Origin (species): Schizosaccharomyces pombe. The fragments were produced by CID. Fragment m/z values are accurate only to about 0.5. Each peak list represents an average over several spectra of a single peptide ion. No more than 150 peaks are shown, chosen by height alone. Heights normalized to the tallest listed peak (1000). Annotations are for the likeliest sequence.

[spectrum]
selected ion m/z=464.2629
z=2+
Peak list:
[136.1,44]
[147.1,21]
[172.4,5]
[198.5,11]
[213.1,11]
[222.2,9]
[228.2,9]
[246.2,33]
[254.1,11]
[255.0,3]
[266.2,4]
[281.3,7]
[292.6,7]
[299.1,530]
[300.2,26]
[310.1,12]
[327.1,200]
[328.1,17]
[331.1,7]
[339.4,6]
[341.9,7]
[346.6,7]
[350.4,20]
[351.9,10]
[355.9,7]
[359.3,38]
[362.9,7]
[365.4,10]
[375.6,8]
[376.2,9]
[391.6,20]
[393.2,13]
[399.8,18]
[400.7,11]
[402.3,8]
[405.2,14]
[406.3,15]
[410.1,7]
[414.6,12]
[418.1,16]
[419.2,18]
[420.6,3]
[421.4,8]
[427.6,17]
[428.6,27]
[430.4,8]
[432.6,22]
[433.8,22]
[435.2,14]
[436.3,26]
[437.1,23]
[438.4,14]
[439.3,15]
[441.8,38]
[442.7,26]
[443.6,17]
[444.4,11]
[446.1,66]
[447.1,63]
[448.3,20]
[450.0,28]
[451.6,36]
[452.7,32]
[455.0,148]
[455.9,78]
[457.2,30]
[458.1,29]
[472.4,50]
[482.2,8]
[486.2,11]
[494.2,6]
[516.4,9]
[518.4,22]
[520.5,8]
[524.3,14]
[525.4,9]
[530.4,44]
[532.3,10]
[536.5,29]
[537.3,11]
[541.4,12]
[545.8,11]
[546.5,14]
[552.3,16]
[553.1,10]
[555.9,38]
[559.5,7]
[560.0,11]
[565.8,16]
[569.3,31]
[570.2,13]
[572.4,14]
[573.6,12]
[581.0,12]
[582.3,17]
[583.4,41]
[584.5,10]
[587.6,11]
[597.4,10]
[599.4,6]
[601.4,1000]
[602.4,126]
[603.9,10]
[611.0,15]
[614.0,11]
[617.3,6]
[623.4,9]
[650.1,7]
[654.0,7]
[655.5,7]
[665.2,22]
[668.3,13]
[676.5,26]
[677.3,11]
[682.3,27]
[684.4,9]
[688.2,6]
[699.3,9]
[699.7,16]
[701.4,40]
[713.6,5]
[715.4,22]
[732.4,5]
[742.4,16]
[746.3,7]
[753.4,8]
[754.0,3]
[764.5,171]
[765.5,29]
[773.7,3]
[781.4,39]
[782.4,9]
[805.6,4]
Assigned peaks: y1 +K at 147.1; y2 +V at 246.2; y3 +I at 359.3; y4 +I at 472.4; y5 +E at 601.4; y6 +Y at 764.5; b2 +YY at 327.1; b4 +EI at 569.3; b5 +I at 682.3; b6 +V at 781.4; y5-H2O at 583.4; a2 at 299.1; prec-H2O++ at 455.0; b4 iso1 at 570.2; y5-H2O iso1 at 584.5; y5 iso1 at 602.4; y6 iso1 at 765.5; b6 iso1 at 782.4
ID: YYEIIVK (0.99)
Chemical formula: C46H70N8O12; Calculated monoisotopic mass: 926.5113 Da; Explained intensity: 58%; Backbone bonds with an ion: 6 of 6; From protein: Tyrosine--tRNA ligase, cytoplasmic (tys1, O14055); Taxon: Schizosaccharomyces pombe; Order not fixed by the main ion series: none